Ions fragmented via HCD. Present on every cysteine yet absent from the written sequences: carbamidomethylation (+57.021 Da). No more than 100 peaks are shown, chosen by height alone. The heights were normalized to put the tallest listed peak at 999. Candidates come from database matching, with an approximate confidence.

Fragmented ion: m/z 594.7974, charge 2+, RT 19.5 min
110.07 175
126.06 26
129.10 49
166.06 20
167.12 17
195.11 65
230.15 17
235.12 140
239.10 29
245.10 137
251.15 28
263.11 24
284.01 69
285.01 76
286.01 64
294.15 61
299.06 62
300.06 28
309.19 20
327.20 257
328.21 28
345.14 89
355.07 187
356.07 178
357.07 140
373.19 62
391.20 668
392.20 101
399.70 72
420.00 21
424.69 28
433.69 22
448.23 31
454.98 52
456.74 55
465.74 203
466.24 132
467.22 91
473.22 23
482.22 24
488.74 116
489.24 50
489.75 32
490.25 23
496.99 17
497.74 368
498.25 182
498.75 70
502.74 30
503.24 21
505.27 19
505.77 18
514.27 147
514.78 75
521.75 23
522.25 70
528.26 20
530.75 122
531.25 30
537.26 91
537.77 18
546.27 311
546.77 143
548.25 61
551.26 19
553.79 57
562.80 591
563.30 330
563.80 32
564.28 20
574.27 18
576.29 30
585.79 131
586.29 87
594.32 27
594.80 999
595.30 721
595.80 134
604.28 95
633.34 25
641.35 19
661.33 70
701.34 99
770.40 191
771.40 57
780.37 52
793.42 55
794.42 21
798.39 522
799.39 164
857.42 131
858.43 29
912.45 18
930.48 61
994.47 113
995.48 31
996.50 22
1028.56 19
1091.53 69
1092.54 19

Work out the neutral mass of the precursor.
A neutral mass of 1187.580 Da follows from (m/z − 1.00728) × 2.

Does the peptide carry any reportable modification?
Yes, the peptide is modified: oxidation on M9.

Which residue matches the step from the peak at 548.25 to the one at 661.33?
Observed 113.08, residue mass 113.08, matched to leucine or isoleucine (L/I).

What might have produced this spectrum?
1. PPHSELHPM[Oxidation]K (near certain, 99%)

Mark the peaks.
594.80 parent++; 595.30 parent++ isotope; 391.20 y3; 562.80 parent-CH4SO++; 798.39 b7; 497.74 y8++; 563.30 parent-CH4SO++ isotope; 546.27 y9++; 327.20 y3-CH4SO; 465.74 y8-CH4SO++; 770.40 y6; 498.25 y8++ isotope; 110.07 immonium H; 799.39 b7 isotope; 514.27 y9-CH4SO++; 546.77 y9++ isotope; 235.12 int PH; 245.10 int PM[Oxidation]; 595.80 parent++ 2nd isotope; 466.24 y8-CH4SO++ isotope; 585.79 parent-H2O++; 857.42 y7; 488.74 y8-H2O++; 994.47 y8; 392.20 y3 isotope; 701.34 int PHSELH; 467.22 int HSEL; 537.26 y9-H2O++; 586.29 parent-NH3++; 514.78 y9-CH4SO++ isotope; 399.70 b7++; 661.33 b6; 498.75 y8++ 2nd isotope; 1091.53 y9; 195.11 b2; 373.19 y3-H2O; 294.15 y2; 548.25 b5; 930.48 y8-CH4SO; 771.40 y6 isotope; 793.42 y7-CH4SO; 780.37 b7-H2O; 489.24 y8-H2O++ isotope; 129.10 y1-H2O; 563.80 parent-CH4SO++ 2nd isotope; 995.48 y8 isotope; 448.23 b8++; 858.43 y7 isotope; 251.15 int LH; 328.21 y3-CH4SO isotope; 633.34 a6; 521.75 b9++; 794.42 y7-CH4SO isotope; 564.28 int PHSEL; 528.26 y4; 1092.54 y9 isotope; 641.35 y5; 537.77 y9-H2O++ isotope; 167.12 a2; 230.15 y2-CH4SO